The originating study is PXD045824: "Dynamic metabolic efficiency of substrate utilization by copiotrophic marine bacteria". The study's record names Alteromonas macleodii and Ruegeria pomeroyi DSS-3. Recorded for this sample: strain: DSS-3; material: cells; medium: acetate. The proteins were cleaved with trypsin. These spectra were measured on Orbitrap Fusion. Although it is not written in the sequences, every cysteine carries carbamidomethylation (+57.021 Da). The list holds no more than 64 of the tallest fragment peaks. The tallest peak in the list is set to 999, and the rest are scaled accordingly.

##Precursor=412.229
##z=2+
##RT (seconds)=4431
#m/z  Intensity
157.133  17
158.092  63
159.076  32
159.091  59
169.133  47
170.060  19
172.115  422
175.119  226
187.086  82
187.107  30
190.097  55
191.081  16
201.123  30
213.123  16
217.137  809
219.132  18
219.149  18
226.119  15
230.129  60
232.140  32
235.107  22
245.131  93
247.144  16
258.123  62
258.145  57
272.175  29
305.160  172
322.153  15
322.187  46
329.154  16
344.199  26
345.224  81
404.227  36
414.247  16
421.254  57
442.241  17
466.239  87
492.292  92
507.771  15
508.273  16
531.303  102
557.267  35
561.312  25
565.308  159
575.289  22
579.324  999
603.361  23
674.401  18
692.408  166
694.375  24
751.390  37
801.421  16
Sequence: MISAVFR (99%)
Modifications: none; Calculated mass: 822.4422 Da; Share of listed intensity explained: 63%; Backbone bonds with an ion: 6 of 6; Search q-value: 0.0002; Source protein: Vitamin B12-dependent ribonucleotide reductase (SPO3194, Q5LNK9); Protein's organism: Ruegeria pomeroyi
Fragment matches:
mz,ion
175.119,y1
322.187,y2
421.254,y3
492.292,y4
579.324,y5
692.408,y6
245.131,b2
158.092,y1-NH3
305.160,y2-NH3
404.227,y3-NH3
561.312,y5-H2O
674.401,y6-H2O
217.137,a2
159.076,internal SA
201.123,internal IS
219.149,internal VF-CO
247.144,internal VF
258.145,internal SAV